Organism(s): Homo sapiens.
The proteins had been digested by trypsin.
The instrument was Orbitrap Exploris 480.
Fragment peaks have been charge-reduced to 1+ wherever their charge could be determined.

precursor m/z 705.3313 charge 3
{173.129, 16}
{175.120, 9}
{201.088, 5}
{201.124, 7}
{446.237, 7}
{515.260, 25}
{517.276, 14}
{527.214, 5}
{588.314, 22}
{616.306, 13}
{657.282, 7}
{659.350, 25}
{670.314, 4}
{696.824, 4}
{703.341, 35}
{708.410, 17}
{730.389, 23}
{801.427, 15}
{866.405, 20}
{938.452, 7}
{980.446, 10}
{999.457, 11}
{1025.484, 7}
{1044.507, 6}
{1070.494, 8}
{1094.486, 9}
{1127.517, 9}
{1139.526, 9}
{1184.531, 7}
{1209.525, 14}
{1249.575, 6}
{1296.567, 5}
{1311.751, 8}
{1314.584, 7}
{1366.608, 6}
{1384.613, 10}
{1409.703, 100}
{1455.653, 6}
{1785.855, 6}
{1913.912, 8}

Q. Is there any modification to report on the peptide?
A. None.

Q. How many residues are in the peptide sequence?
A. 21 residues.

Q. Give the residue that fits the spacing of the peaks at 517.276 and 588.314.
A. The difference is 71.038, which corresponds to alanine (A), residue mass 71.037.

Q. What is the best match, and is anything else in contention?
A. AEQQQREEAGGEAAAAAAAER
Confidence: confident, 99%

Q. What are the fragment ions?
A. y1 +R 175.12 | y4 +AAE 446.24 | y5 +A 517.28 | y6 +A 588.31 | y7 +A 659.35 | y8 +A 730.39 | y9 +A 801.43 | y12 +GGE 1044.51 | y18 1785.86 | y19 +Q 1913.91 | b2 +AE 201.09 | b8 999.46 | b9 +A 1070.49 | b10 +G 1127.52 | b11 +G 1184.53 | b13 +EA 1384.61 | b14 +A 1455.65 | b13-H2O 1366.61

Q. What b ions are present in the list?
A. b2, b8, b9, b10, b11, b13 and b14.